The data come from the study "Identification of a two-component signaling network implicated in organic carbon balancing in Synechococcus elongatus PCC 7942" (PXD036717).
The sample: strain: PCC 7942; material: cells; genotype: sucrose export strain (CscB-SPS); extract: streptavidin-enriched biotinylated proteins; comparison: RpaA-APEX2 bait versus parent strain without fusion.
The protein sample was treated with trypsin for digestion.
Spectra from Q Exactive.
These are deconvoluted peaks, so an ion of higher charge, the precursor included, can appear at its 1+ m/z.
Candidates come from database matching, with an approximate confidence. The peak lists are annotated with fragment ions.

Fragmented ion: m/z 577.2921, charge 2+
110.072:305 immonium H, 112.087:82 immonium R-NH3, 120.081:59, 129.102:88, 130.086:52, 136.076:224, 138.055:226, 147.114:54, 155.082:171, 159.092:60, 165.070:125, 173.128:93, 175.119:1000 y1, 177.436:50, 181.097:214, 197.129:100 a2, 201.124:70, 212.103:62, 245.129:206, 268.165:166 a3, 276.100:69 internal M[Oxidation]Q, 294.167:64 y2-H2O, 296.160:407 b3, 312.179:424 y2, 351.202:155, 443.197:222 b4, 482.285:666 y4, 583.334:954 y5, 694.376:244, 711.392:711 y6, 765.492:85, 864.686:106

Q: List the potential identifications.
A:
#1 [Gln->pyro-Glu]-QLAM[Oxidation]QTGLHR - 0.99

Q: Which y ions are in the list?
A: y1, y2, y4, y5 and y6.